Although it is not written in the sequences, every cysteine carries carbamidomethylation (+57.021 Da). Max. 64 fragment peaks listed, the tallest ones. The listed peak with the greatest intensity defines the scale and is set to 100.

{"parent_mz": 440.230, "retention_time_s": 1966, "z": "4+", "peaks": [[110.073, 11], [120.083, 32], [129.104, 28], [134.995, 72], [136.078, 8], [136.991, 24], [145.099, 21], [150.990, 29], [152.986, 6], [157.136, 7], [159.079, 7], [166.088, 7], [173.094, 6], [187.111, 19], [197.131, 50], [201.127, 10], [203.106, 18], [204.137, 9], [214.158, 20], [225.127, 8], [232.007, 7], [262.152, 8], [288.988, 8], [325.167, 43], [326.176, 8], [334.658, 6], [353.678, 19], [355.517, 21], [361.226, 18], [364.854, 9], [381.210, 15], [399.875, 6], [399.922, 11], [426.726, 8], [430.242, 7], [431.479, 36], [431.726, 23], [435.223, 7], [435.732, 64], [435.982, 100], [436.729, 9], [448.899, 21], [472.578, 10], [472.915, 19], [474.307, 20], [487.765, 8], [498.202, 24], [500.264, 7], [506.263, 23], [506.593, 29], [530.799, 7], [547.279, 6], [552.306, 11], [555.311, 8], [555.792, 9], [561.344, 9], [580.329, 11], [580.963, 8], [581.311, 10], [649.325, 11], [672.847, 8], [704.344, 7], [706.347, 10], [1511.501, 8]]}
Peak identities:
  262.15 y2 +SR
  361.23 y3 +V
  474.31 y4 +L
  561.34 y5 +S
  555.79 y10^2
  672.85 y12^2 +SF
  448.90 y12^3
  472.58 y13^3 +A
  506.26 y14^3 +T
  436.73 b8^2
  435.22 y8-17^2
  547.28 y10-17^2
  225.13 b2-17
  326.18 b3-17
  214.16 a2
  435.73 p-18^4
  435.98 p-17^4
  110.07 imm(H)
  120.08 imm(F)
  506.59 y14^3 iso1
Sequence: QLTASFHSTHSSLVSR (prob. 0.99)
Mods: none | Elemental formula: C75H120N24O25 | Monoisotopic mass: 1756.8856 Da | Bond coverage: 9 of 15 | Species: Homo sapiens | Neutral mass: 1756.891 Da | Stretches of unproven order: Q1-L2, S5-F6, H7-S8, T9-S11, S15-R16

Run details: Organism of origin: Homo sapiens. Digestion enzyme: trypsin. Ion dissociation was performed by HCD.